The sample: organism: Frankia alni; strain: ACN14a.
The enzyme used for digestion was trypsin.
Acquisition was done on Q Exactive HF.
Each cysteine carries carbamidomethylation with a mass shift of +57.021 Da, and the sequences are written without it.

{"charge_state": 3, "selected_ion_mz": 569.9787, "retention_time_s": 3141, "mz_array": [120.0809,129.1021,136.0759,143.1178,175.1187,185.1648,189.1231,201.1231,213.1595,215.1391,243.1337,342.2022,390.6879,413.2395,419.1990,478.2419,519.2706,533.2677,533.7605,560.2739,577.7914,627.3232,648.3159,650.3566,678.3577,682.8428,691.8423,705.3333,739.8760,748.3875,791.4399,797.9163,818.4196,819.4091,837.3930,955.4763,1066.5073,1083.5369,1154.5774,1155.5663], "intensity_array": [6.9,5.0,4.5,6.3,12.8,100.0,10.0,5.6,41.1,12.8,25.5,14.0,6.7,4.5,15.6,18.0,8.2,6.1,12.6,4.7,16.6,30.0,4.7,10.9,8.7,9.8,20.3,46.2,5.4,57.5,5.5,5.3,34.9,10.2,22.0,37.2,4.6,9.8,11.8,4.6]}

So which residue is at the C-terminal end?
Residue: arginine (R).

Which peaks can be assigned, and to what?
175.1187 = y1, 185.1648 = a2, 213.1595 = b2, 215.1391 = internal LE-CO, 243.1337 = internal LE, 342.2022 = internal VLE, 413.2395 = internal LEVA, 478.2419 = y8 2+, 519.2706 = y4, 533.2677 = y9-H2O 2+, 533.7605 = y9-NH3 2+, 577.7914 = y10 2+, 627.3232 = y11 2+, 648.3159 = y5, 682.8428 = y12-H2O 2+, 691.8423 = y12 2+, 705.3333 = y6, 739.8760 = y13-NH3 2+, 748.3875 = y13 2+, 797.9163 = y14 2+, 818.4196 = y7, 955.4763 = y8, 1066.5073 = y9-NH3, 1083.5369 = y9, 1154.5774 = y10

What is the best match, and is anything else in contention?
LVLEVAQHLGENMVR [0.99]

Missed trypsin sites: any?
It has none.

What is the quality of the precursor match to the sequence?
Calculated m/z: 569.9785; error: +0.3 ppm.